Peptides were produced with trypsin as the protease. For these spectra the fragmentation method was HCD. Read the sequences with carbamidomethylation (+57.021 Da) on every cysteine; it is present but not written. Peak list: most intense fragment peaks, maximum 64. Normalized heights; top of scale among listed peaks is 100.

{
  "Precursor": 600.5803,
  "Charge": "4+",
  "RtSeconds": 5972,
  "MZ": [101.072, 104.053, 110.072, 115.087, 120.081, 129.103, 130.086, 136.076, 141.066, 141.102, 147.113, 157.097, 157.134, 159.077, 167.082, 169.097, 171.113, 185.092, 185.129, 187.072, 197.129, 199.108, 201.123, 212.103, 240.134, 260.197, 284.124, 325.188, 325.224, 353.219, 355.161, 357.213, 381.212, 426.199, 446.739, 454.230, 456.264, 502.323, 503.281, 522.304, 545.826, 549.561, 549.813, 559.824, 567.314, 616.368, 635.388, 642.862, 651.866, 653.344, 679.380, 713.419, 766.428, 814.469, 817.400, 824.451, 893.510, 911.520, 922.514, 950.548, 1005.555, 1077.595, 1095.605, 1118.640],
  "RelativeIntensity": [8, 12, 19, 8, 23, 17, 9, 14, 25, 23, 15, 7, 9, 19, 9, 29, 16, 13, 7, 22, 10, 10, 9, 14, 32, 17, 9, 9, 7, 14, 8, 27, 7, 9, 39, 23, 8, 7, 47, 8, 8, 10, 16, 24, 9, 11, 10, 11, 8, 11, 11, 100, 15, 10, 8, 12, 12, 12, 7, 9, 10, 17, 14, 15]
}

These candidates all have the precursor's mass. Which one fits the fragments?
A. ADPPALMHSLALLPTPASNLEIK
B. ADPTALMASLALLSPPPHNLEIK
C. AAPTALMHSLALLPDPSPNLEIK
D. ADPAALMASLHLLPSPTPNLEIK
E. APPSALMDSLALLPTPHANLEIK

The answer is D, ADPAALMASLHLLPSPTPNLEIK.

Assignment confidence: 0.99
Identified fragments:
- y6, 713.419
- int(PAA), 240.134
- y6 2+, 357.213
- int(PNLE), 454.230
- b2, 187.072
- Imm-H, 110.072
- a2, 159.077
- y2, 260.197
- y10-H2O, 1077.595
- y1-H2O, 129.103
- y1, 147.113
- int(PAAL), 353.219
- y10, 1095.605
- y8-H2O, 893.510
- y8, 911.520
- Imm-M, 104.053
- y5, 616.368
- y7, 814.469
- y1-NH3, 130.086
- int(PNLEI), 567.314
- b3, 284.124
- b5, 426.199
- int(PNL), 325.188
- b4, 355.161
- y8 2+, 456.264
- y4, 502.323